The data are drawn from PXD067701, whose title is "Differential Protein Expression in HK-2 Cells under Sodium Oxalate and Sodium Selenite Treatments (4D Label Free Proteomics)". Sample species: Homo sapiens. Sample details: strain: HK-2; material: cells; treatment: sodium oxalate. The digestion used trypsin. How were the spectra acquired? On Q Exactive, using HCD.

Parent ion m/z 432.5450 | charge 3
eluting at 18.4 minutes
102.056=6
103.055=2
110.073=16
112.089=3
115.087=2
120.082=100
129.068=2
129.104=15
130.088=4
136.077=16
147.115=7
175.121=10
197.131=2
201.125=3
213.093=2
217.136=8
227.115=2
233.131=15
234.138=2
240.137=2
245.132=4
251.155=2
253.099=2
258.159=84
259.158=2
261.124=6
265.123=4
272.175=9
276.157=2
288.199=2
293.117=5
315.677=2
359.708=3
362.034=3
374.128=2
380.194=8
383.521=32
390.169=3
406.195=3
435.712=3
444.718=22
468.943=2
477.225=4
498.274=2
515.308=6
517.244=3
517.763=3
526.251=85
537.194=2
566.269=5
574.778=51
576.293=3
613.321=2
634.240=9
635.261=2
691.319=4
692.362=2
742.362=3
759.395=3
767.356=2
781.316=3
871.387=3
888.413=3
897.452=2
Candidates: {"FPYEEDSRPR": "high, 99%"}
Mods: none; Formula: C57H82N16O19; Calculated monoisotopic mass: 1294.5942 Da; Matched intensity: 81%; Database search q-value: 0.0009; Order not shown by the fragments: S7-R8
Assignments: 102.056 immonium E; 112.089 immonium R-NH3; 120.082 immonium F; 136.077 immonium Y; 175.121 y(1); 217.136 a(2); 233.131 int PY-CO; 245.132 b(2); 258.159 y(4)²⁺; 261.124 int PY; 265.123 int YE-CO; 272.175 y(2); 293.117 int YE; 315.677 y(5)²⁺; 380.194 y(6)²⁺; 383.521 y(9)³⁺; 390.169 int PYE; 435.712 y(7)-H2O²⁺; 444.718 y(7)²⁺; 515.308 y(4); 517.244 y(8)-H2O²⁺; 526.251 y(8)²⁺; 537.194 int YEED; 566.269 y(9)-NH3²⁺; 574.778 y(9)²⁺; 613.321 y(5)-NH3; 634.240 int PYEED; 742.362 y(6)-NH3; 781.316 b(6)